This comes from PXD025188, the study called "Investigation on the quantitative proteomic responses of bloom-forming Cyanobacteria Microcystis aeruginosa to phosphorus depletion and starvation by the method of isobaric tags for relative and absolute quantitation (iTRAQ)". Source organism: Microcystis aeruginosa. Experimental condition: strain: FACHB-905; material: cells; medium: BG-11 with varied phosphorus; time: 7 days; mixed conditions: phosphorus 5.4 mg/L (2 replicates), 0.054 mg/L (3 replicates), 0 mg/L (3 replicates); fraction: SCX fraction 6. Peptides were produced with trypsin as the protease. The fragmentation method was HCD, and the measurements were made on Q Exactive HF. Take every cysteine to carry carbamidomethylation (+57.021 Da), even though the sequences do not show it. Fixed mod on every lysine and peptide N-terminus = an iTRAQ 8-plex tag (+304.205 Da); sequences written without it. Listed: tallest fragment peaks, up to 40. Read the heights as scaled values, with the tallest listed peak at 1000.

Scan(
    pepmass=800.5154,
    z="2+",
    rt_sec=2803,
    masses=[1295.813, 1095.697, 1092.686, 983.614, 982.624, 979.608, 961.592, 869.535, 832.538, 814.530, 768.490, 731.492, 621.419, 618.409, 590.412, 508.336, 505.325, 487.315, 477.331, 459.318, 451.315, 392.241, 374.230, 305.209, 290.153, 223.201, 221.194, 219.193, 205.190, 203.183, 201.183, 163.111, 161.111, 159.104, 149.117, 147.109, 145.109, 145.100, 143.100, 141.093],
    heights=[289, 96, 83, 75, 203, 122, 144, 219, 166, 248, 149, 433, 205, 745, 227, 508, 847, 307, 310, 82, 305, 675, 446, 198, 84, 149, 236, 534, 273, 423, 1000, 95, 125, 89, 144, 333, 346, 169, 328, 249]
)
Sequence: SLILTFLGK
Confidence: 0.99
Mods: only the fixed ones
Elemental formula: C62[13C]14H130N16[15N]2O18
Theoretical neutral mass: 1599.0221 Da
Precursor error: -3.6 ppm
Explained intensity: 53%
Bonds covered: 8 of 8
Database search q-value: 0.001
Organism: Microcystis aeruginosa
Measured neutral mass: 1599.016 Da
Assignments:
451.32 → y1
508.34 → y2
621.42 → y3
768.49 → y4
869.54 → y5
982.62 → y6
1095.70 → y7
392.24 → b1
505.33 → b2
618.41 → b3
731.49 → b4
832.54 → b5
979.61 → b6
1092.69 → b7
487.32 → b2-H2O
814.53 → b5-H2O
961.59 → b6-H2O
477.33 → a2
590.41 → a3
305.21 → cleaved tag